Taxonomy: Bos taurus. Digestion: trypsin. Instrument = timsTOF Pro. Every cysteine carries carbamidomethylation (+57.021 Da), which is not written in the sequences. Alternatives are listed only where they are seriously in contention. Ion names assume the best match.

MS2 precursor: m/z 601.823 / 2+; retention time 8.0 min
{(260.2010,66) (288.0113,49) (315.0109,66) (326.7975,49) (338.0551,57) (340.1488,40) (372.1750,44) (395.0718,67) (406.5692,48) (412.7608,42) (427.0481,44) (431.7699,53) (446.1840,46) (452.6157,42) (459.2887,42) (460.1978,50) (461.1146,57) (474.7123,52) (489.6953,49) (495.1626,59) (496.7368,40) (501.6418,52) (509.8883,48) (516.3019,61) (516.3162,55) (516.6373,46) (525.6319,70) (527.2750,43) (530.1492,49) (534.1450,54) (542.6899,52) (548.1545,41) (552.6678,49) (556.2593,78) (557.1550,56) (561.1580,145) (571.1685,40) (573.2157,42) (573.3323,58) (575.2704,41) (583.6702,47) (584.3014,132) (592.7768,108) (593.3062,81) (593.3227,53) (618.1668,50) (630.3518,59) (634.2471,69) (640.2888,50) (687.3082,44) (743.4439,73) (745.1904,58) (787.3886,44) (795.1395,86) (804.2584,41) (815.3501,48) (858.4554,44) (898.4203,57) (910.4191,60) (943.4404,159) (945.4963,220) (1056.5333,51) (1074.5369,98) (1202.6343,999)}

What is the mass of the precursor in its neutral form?
The calculation (m/z − 1.00728) × 2 returns 1201.631 Da.

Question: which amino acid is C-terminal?
Lysine (K)

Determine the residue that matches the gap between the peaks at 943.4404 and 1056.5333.
Measured gap 113.0929 versus residue mass 113.0841: a match to leucine or isoleucine (L/I).

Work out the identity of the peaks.
260.2010 -> y_2; 459.2887 -> y_4; 460.1978 -> b_4; 516.3162 -> y_5; 556.2593 -> b_5-NH3; 593.3062 -> precursor-NH3++; 630.3518 -> y_6; 743.4439 -> y_7; 858.4554 -> y_8; 943.4404 -> b_9; 945.4963 -> y_9; 1056.5333 -> b_10; 1074.5369 -> y_10; 1202.6343 -> precursor

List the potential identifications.
KESDLNGAQIK - almost certain, 99%

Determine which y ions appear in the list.
y2, y4, y5, y6, y7, y8, y9 and y10.

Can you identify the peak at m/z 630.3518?
The m/z 630.3518 peak is y_6, meaning the last 6 residues (NGAQIK), charge 1+.

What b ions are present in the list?
b4, b9 and b10.